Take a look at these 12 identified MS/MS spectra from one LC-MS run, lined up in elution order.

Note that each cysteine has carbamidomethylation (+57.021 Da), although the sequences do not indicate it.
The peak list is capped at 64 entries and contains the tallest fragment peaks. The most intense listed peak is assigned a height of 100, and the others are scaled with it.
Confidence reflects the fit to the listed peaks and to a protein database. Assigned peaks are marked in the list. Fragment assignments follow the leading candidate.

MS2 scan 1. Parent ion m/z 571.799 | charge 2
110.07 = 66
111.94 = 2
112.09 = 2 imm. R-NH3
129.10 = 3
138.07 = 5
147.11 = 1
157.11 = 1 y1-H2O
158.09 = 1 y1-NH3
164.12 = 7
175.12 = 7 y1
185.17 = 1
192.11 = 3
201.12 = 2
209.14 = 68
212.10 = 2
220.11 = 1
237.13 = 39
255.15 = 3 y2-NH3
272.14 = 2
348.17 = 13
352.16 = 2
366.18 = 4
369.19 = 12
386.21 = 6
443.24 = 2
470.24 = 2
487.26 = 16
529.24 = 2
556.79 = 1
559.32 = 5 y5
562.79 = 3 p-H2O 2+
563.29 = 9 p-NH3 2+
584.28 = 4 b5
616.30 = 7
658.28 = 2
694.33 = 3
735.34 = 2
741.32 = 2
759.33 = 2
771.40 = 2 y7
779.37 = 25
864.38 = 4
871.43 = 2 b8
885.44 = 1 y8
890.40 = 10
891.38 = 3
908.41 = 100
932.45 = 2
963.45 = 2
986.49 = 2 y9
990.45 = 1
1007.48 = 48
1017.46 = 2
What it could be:
* RTNPDSLSPR | 90%
Theoretical neutral mass: 1141.5840 Da
Bonds covered: 6 of 9
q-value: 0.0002
Neutral mass: 1141.583 Da

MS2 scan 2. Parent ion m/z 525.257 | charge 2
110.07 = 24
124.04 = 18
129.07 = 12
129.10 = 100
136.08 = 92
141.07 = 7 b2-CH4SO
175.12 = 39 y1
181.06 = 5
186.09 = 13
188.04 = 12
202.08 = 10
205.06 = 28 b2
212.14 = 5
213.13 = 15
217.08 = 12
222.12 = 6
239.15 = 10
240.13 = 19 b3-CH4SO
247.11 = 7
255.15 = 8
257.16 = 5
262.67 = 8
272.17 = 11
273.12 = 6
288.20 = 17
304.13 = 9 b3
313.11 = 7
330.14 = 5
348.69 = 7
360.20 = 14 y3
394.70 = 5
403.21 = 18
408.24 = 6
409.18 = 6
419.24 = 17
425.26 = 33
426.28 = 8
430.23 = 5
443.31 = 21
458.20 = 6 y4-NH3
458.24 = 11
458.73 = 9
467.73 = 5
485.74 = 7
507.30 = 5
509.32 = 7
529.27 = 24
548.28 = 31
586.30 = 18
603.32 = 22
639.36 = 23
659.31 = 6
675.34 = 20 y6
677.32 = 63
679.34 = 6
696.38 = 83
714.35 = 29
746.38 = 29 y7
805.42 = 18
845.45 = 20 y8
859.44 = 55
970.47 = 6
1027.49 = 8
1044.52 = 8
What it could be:
* GM(ox)VASLDGQR | 90%
Theoretical neutral mass: 1048.4971 Da
Bonds covered: 5 of 9
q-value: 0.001
Neutral mass: 1048.499 Da
Looks chimeric with: KQSGGAGQYGDVHIR (3+), giving 257.16: b2; 288.20: y2; 425.26: y3; 458.24: b5; 529.27: b6; 586.30: b7; 639.36: y5; 696.38: y6; 714.35: b8; 859.44: y7; 1044.52: y9

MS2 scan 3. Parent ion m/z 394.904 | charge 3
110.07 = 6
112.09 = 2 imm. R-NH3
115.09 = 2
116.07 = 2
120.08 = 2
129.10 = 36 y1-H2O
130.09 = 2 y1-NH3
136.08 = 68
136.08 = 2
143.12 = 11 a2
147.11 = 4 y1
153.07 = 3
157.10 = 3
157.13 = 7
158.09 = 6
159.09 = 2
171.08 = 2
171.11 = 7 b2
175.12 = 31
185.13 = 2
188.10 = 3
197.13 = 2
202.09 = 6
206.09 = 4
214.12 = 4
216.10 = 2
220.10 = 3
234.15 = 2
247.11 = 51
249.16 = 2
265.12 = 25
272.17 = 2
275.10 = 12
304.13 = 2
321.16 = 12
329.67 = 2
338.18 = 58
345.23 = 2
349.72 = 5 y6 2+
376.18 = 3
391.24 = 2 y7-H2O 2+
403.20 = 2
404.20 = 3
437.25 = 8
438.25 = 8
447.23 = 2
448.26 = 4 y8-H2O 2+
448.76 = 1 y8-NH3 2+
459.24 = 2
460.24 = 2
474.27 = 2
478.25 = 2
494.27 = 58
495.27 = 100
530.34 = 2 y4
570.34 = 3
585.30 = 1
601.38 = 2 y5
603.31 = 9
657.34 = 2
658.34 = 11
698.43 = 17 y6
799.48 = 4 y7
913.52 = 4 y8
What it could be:
* VAVNTPANIRK | 90%
Theoretical neutral mass: 1181.6881 Da
Bonds covered: 7 of 10
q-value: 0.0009
Neutral mass: 1181.690 Da

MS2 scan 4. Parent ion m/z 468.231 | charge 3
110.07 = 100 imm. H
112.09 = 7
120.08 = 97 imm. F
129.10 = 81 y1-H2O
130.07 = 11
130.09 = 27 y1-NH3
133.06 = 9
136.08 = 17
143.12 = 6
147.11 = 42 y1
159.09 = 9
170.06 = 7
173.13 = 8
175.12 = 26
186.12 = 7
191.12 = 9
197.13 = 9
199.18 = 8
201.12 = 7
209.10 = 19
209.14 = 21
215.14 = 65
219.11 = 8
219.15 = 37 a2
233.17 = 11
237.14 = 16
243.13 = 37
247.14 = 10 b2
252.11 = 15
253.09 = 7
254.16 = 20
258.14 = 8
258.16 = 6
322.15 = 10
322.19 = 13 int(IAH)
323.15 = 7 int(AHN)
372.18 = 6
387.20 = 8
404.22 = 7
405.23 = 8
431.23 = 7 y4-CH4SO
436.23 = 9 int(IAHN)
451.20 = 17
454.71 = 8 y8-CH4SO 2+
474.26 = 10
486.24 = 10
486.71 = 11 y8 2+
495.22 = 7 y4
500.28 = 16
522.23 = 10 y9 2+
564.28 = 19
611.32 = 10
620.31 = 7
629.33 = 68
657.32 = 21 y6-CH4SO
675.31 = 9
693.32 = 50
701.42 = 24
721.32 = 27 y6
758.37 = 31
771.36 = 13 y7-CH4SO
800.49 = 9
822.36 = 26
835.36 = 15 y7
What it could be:
* VFIAHNPESNM(ox)K | 99%
Theoretical neutral mass: 1401.6711 Da
Bonds covered: 7 of 11
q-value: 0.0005
Neutral mass: 1401.671 Da

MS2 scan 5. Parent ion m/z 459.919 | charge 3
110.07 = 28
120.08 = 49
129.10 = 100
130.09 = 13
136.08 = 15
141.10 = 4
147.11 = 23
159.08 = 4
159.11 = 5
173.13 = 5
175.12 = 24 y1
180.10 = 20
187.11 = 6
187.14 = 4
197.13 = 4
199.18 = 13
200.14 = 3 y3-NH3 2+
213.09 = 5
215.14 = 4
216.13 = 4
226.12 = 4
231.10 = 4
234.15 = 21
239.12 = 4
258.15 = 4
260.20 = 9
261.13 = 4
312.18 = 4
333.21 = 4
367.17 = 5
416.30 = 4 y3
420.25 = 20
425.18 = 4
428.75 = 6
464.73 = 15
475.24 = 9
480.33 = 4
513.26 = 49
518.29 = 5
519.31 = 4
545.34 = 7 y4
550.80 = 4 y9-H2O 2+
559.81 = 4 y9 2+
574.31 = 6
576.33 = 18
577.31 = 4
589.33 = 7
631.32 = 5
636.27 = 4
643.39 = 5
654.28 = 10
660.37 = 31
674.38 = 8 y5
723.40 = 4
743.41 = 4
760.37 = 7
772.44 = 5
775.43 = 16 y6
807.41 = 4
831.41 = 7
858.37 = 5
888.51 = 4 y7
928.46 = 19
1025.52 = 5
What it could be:
* MKETITEELKR | 90%
Theoretical neutral mass: 1376.7334 Da
Bonds covered: 7 of 10
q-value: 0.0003
Neutral mass: 1376.735 Da
Looks chimeric with: IIKPPAGEVYHR (3+), giving 312.18: y2; 475.24: y3; 574.31: y4; 760.37: y6; 831.41: y7; 928.46: y8; 1025.52: y9

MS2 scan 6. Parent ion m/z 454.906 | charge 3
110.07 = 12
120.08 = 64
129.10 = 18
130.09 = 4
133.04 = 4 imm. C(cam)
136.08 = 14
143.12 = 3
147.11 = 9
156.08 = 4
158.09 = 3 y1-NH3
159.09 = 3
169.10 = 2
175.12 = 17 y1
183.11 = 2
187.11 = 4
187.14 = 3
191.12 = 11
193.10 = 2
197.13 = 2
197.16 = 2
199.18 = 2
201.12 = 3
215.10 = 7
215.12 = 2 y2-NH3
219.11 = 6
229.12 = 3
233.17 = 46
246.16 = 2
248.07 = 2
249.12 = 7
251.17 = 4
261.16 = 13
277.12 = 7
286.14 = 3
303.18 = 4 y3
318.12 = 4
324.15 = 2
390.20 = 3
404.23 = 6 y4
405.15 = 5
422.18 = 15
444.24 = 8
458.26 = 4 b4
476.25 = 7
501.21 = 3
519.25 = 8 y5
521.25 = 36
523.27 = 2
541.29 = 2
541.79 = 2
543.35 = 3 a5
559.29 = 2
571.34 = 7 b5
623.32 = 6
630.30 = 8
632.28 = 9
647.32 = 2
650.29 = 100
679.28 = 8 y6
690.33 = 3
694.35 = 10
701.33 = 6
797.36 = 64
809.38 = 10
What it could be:
* KTDILICDTAGR | 90%
Theoretical neutral mass: 1361.6973 Da
Bonds covered: 7 of 11
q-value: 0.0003
Neutral mass: 1361.696 Da

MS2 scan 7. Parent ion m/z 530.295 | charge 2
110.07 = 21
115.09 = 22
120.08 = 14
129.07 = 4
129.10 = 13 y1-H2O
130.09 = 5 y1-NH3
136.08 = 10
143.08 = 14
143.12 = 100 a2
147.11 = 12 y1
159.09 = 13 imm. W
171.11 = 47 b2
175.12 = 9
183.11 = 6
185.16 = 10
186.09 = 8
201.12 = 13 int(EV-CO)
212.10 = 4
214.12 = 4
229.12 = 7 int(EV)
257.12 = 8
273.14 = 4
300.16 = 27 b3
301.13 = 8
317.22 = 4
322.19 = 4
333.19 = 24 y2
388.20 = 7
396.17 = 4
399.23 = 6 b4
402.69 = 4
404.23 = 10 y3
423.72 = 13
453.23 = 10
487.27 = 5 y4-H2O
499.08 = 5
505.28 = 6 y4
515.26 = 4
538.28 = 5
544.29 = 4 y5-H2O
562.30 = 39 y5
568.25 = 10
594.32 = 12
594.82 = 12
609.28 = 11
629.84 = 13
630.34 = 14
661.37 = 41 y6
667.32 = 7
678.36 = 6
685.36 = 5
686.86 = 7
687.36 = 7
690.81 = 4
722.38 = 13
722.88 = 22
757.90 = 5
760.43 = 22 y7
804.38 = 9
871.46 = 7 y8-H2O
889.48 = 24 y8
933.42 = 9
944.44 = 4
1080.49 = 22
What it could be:
* GIEVVGTAWK | 99%
Theoretical neutral mass: 1058.5760 Da
Bonds covered: 8 of 9
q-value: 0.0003
Neutral mass: 1058.575 Da

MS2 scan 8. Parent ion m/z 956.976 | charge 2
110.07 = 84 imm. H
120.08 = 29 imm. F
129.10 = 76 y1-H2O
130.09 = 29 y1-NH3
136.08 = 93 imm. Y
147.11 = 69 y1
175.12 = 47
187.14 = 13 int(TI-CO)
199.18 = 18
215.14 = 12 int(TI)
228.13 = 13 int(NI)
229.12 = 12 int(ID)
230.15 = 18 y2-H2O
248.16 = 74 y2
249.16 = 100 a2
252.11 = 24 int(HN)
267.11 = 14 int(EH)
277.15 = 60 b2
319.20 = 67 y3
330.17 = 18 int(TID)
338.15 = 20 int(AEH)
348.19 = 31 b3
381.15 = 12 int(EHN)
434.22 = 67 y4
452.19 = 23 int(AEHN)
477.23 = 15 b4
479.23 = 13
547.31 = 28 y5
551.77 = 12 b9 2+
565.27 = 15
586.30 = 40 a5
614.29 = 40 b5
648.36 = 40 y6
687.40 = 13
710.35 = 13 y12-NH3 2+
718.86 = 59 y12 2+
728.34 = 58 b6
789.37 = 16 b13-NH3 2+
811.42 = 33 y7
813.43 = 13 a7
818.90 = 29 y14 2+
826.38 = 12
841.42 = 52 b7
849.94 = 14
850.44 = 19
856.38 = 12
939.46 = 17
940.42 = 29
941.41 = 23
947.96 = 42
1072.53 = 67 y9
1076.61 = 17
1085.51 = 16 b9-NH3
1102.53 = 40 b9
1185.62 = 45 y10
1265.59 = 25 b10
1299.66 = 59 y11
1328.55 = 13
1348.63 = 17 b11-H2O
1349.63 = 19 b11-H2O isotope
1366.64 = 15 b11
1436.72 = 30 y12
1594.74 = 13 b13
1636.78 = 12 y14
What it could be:
* YIAEHNINFYTIDATK | 99%
Theoretical neutral mass: 1911.9367 Da
Bonds covered: 13 of 15
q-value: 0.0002
Neutral mass: 1911.937 Da

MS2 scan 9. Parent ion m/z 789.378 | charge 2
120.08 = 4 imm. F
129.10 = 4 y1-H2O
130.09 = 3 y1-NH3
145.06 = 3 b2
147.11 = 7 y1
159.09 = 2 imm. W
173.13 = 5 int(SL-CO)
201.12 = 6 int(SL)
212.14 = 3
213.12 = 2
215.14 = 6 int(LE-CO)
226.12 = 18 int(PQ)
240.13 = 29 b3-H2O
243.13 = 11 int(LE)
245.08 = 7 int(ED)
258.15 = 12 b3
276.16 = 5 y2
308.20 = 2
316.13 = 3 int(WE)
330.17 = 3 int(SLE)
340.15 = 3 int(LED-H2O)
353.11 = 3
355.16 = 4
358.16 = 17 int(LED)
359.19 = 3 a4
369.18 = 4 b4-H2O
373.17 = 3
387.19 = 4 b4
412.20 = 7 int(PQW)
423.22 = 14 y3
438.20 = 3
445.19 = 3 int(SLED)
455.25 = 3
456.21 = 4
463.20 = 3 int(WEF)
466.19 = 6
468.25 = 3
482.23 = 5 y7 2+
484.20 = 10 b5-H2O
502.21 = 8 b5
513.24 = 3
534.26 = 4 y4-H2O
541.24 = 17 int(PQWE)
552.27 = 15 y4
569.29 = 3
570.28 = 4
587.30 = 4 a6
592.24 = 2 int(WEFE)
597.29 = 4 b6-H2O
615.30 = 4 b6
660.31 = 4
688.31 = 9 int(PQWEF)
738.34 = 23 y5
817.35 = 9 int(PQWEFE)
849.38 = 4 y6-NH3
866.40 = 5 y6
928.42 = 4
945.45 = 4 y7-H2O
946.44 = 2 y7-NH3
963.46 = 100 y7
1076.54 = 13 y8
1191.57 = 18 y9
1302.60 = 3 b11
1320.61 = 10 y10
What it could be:
* GSLEDLPQWEFEK | 99%
Theoretical neutral mass: 1576.7409 Da
Bonds covered: 11 of 12
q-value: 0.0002
Neutral mass: 1576.741 Da

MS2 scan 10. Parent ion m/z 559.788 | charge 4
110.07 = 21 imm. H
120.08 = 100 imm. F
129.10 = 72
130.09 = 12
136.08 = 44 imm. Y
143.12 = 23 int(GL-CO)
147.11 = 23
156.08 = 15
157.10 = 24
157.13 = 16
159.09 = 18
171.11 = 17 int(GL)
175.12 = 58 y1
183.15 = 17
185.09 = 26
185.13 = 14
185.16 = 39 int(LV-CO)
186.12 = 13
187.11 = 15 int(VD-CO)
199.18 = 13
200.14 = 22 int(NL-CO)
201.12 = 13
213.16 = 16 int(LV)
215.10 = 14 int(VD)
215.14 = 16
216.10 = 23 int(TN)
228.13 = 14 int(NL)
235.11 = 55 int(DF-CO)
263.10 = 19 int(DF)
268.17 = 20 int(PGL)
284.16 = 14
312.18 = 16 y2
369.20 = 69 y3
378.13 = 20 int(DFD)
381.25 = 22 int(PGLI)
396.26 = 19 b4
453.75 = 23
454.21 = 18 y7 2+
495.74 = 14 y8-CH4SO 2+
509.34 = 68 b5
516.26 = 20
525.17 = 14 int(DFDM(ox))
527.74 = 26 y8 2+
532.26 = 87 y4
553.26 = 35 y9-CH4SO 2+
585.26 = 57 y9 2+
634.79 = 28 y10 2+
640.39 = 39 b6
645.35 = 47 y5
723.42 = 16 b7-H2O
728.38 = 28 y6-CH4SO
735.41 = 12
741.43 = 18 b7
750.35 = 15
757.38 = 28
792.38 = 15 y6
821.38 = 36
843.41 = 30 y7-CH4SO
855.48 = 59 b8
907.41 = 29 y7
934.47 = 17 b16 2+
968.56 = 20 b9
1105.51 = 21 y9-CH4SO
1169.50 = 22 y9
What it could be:
* KPGLIMTNLVDFDM(ox)LYGHR | 99%
Theoretical neutral mass: 2235.1180 Da
Bonds covered: 15 of 18
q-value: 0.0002
Neutral mass: 2235.123 Da

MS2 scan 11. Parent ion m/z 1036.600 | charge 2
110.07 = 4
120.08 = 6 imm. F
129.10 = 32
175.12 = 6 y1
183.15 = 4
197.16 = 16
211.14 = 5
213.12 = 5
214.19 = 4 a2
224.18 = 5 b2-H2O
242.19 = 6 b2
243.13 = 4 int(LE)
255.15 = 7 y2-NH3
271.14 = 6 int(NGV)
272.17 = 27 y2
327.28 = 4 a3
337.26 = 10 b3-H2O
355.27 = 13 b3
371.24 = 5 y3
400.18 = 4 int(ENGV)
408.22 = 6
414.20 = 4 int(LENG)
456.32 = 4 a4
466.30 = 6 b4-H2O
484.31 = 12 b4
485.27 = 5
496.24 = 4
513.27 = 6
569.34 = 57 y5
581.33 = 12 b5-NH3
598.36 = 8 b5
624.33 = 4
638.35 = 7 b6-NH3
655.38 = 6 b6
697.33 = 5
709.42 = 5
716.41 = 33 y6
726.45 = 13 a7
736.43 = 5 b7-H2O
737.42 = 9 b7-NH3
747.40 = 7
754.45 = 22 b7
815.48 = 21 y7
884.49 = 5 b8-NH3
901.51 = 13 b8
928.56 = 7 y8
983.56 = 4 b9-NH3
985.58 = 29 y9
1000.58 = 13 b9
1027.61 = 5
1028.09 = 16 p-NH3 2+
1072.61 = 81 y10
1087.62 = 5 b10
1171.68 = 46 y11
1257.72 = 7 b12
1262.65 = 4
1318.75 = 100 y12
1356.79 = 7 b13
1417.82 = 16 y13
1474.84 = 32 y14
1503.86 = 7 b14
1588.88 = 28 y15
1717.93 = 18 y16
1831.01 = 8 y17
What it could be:
* KLLENGVFVSGIVFPTVPR | 99%
Theoretical neutral mass: 2071.1830 Da
Bonds covered: 16 of 18
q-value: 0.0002
Neutral mass: 2071.185 Da

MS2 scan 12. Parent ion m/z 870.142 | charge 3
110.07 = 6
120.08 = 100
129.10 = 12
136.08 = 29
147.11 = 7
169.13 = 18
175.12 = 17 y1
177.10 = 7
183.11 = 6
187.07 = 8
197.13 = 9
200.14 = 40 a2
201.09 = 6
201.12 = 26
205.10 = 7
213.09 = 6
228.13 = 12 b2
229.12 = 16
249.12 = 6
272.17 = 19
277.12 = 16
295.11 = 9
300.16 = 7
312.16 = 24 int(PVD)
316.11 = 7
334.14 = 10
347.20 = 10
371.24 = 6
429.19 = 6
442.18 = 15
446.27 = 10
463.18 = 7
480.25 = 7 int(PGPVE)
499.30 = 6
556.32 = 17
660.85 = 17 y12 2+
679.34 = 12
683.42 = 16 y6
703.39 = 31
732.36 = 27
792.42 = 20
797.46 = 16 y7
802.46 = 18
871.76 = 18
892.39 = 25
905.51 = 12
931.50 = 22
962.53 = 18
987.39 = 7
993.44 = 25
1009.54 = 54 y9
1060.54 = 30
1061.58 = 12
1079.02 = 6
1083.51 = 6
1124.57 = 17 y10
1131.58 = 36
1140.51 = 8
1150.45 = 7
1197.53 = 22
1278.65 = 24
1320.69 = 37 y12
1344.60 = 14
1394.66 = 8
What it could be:
* NIPGPVEQALIGVPVDPDNPVNVVR | 90%
Theoretical neutral mass: 2607.4021 Da
Bonds covered: 7 of 24
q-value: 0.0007
Neutral mass: 2607.404 Da

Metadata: The peptides come from proteins digested with trypsin. Spectra from Orbitrap Exploris 480, fragmentation method HCD.